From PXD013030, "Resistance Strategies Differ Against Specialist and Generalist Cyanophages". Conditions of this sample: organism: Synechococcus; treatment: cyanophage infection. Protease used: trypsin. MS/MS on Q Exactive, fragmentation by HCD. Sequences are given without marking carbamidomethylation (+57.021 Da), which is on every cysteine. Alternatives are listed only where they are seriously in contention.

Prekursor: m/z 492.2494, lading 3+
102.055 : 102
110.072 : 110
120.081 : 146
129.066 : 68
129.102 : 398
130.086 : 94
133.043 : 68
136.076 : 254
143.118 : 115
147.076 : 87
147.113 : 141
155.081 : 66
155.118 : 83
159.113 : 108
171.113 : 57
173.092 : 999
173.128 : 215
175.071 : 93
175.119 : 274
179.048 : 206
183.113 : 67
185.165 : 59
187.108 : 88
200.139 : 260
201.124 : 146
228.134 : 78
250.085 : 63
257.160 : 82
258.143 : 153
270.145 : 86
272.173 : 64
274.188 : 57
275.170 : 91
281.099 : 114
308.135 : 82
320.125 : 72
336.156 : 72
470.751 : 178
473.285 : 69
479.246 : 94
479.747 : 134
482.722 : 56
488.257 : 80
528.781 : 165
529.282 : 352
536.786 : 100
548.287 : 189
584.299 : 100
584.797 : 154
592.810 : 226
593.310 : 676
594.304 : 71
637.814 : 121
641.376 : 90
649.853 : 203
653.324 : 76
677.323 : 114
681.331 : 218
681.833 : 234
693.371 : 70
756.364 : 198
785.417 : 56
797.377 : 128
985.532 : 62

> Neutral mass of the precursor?
Multiplying (m/z − 1.00728) by 3 gives a neutral mass of 1473.726 Da.

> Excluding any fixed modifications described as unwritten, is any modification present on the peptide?
No, there is none to report.

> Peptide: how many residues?
14 residues.

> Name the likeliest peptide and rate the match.
LSSDSPGKAELDQK
Conf.: near certain

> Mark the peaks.
147.11,y1
275.17,y2
985.53,y9
536.79,y10 2+
594.30,y11 2+
637.81,y12 2+
681.33,y13 2+
201.12,b2
129.10,y1-H2O
130.09,y1-NH3
257.16,y2-H2O
258.14,y2-NH3
183.11,b2-H2O
270.15,b3-H2O
173.13,a2
102.06,immonium E
681.83,y13 2+ iso1

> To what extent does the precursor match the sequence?
A theoretical m/z of 492.2510 puts the error at -3.2 ppm.

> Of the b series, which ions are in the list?
b2.